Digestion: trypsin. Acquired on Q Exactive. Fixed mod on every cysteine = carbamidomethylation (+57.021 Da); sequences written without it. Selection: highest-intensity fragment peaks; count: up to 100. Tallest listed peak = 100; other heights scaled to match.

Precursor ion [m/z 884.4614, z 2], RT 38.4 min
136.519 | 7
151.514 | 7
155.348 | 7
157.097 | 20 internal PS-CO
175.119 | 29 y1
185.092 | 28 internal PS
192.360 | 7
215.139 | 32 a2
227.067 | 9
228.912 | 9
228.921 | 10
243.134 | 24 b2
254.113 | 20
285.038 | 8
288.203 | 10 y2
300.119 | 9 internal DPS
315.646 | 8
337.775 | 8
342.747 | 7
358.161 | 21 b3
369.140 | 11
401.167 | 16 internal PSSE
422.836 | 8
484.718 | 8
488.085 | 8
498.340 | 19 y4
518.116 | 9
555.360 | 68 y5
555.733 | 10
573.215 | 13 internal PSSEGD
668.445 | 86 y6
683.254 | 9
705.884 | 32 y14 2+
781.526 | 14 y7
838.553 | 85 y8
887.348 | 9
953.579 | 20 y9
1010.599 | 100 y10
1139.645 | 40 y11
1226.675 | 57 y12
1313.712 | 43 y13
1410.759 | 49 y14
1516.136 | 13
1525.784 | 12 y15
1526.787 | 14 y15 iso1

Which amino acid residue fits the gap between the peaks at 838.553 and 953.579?
The match is aspartate (D): gap 115.026, residue mass 115.027.

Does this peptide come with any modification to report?
No, none to report.

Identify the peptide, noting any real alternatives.
LEDPSSEGDGILGPIIR
Estimated probability: 0.99

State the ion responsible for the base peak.
Peak at m/z 1010.599, assigned y10: the last 10 residues (GDGILGPIIR), charge 1+.

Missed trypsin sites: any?
It has none.